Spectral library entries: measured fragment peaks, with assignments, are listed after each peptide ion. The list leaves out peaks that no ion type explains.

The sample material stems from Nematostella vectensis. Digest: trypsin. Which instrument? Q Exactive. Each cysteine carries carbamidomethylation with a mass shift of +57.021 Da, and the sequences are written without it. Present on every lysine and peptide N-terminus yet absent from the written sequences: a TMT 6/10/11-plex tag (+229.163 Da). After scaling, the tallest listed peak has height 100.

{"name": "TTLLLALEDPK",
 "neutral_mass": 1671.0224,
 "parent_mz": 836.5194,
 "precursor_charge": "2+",
 "m_z": [230.169, 303.222, 331.216, 376.274, 404.269, 432.264, 473.327, 517.353, 527.337, 545.348, 588.353, 630.436, 658.431, 717.396, 743.519, 771.514, 827.511, 830.479, 842.551, 901.516, 955.635, 1014.598, 1084.678, 1127.682, 1199.705],
 "relInt": [21, 2, 6, 7, 1, 9, 100, 4, 2, 17, 3, 2, 23, 3, 2, 17, 1, 3, 15, 5, 5, 3, 4, 2, 19],
 "assignment": ["cleaved tag", "a1", "b1", "y1", "a2", "b2", "y2", "a3", "b3-H2O", "b3", "y3", "a4", "b4", "y4", "a5", "b5", "prec-H2O^2", "y5", "b6", "y6", "b7", "y7", "b8", "y8", "b9"]}
Conf.: 0.99